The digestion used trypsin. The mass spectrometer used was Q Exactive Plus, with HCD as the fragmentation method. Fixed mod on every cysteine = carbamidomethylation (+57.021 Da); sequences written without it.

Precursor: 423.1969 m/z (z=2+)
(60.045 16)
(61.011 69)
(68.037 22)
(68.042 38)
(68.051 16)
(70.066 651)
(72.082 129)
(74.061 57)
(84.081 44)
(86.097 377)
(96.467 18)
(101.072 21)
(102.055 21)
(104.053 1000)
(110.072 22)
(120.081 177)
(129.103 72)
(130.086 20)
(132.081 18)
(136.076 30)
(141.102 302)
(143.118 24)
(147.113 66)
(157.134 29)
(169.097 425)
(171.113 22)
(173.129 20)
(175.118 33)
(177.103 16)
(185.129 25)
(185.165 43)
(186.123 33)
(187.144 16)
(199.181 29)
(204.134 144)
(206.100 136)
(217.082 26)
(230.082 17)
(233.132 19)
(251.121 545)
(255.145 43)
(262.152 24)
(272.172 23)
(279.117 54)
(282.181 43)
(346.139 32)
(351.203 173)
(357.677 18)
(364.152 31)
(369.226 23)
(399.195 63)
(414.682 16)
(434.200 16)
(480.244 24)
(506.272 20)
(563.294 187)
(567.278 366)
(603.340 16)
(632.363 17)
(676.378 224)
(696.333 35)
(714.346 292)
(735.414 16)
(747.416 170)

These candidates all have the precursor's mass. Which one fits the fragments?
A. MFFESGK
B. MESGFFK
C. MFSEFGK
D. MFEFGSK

Answer: C (MFSEFGK). Compare the matched b and y ions: 6 for A, 3 for B, 8 for C and 5 for D.

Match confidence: 99%
Fragment annotation: y1 at 147.113 | y2 at 204.134 | y3 at 351.203 | y4 at 480.244 | y5 at 567.278 | y6 at 714.346 | y6++ at 357.677 | b2 at 279.117 | y1-H2O at 129.103 | y1-NH3 at 130.086 | y2-H2O at 186.123 | y6-H2O at 696.333 | a2 at 251.121 | precursor-NH3++ at 414.682 | int(SE) at 217.082 | int(FSE-H2O) at 346.139 | int(FSE) at 364.152 | immonium S at 60.045 | immonium K-NH3 at 84.081 | immonium E at 102.055 | immonium M at 104.053 | immonium F at 120.081